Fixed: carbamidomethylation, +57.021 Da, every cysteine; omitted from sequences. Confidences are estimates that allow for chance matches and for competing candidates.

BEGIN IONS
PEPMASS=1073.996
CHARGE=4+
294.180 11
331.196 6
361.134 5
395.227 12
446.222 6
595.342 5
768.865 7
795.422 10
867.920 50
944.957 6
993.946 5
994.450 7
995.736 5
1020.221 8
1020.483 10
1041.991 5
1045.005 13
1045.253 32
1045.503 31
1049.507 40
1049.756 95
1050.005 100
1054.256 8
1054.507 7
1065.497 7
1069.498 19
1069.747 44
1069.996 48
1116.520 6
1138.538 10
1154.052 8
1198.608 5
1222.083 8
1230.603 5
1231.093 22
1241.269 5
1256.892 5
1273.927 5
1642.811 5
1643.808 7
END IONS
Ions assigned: nothing assigned
Best candidate: none found
Precursor neutral mass: 4291.955 Da

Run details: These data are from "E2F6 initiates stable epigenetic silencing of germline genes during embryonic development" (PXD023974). The biological material was derived from Mus musculus. The sample: strain: E14TG2a embryonic stem cells; material: nuclear extract; genotype: 3xHA-E2F6 expressing; treatment: anti-HA immunoprecipitation. Run on Q Exactive Plus.